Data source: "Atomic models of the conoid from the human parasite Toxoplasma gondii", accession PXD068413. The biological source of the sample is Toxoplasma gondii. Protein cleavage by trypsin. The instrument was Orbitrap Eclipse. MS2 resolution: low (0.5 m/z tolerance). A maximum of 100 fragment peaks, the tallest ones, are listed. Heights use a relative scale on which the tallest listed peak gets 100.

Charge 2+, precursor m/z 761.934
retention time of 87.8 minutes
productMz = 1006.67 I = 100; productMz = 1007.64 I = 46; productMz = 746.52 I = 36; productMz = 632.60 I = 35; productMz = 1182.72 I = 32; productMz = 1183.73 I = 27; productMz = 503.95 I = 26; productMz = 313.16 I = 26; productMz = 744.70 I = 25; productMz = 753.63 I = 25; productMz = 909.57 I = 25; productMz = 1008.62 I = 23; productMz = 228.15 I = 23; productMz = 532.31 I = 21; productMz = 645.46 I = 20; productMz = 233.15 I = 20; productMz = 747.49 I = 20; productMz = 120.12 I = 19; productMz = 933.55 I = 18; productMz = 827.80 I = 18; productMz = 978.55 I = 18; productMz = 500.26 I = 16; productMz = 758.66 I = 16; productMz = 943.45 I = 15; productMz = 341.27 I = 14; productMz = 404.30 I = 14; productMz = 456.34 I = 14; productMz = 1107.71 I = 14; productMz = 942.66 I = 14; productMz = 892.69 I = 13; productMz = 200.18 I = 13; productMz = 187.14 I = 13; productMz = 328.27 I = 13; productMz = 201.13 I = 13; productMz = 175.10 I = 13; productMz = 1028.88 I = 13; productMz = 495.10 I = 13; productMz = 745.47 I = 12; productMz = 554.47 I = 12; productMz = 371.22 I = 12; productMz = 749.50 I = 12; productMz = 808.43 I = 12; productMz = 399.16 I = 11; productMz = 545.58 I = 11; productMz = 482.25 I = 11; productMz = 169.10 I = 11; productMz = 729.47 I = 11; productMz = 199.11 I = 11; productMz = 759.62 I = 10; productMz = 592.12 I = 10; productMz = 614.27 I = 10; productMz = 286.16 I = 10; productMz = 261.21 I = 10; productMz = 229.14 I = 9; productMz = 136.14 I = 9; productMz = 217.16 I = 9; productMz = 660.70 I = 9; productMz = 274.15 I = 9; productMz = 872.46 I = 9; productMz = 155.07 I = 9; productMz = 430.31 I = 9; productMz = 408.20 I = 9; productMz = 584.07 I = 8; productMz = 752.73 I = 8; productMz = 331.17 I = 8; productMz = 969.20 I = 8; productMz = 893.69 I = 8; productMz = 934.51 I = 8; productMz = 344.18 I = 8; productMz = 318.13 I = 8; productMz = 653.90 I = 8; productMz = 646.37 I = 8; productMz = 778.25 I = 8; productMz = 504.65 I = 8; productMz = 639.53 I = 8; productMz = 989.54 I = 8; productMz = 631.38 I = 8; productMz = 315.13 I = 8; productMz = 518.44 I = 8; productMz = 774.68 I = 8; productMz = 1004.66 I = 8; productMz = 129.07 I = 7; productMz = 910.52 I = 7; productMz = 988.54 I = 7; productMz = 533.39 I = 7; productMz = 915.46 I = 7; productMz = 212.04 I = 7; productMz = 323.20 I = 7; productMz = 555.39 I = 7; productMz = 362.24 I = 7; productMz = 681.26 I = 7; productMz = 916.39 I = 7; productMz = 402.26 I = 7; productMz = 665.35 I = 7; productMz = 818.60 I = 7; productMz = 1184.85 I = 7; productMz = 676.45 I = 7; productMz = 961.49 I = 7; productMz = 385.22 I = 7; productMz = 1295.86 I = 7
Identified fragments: 1182.72 y11 | 1183.73 y11+i | 228.15 b2 | 645.46 y5 | 943.45 y8 | 341.27 b3 | 200.18 a2 | 175.10 y1 | 592.12 y11²⁺ | 872.46 y7 | 646.37 y5+i | 639.53 y12-H2O²⁺ | 989.54 b10-H2O | 323.20 b3-H2O | 385.22 y3-H2O | 1295.86 y12
Shortlist:
- QVLPAAAVQELLDR, 0.95
Modified residues: none
Monoisotopic mass: 1521.8515 Da
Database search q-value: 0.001
Protein match: ubiquitinyl hydrolase 1 (TGME49_246090, A0A125YZJ4)
Protein positions: 421-434
Neutral mass: 1521.853 Da
Stretches of unproven order: Q1-V2, P4-A6, V8-Q9, E10-D13